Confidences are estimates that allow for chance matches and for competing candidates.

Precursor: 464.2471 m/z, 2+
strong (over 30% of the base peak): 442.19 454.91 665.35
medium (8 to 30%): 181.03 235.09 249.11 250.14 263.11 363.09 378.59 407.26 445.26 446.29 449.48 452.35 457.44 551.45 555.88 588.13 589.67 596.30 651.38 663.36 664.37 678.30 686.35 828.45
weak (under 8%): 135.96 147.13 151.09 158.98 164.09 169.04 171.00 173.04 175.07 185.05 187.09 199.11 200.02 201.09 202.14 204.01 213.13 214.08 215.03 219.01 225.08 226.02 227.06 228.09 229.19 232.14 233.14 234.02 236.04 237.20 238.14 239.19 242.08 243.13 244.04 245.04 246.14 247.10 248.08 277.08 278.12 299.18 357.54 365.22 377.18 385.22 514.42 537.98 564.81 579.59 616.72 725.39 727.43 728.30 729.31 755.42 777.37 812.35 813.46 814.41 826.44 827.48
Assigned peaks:
250.14	y2
365.22	y3
551.45	y4
665.35	y5
828.45	y6
263.11	b2
377.18	b3
678.30	b5
777.37	b6
232.14	y2-18
235.09	a2
454.91	precursor-18^2+
Proposed peptide: VYNWDVK(+4)
How sure: 0.99
Runners-up: none
Share of listed intensity explained: 40% | Bond coverage: 6 of 6 | From protein: Prefoldin subunit 3 (VBP1, P61758) | Protein's organism: Homo sapiens

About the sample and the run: The sample is from Homo sapiens. Affinity purification of GFP-tagged H/ACA RNP proteins (NAF1, NHP2, GAR1) from inducible HEK293 cells with SILAC labelling against control cells without the tagged protein. The aim is to map the interactome and the assembly intermediates of box H/ACA RNPs. Conditions of this sample: strain: Flp-In T-REx 293; material: cells; time: 3 h induction. Protein cleavage by trypsin. The mass spectrometer used for acquisition was LTQ Orbitrap Elite. MS2 resolution: low (0.5 m/z tolerance).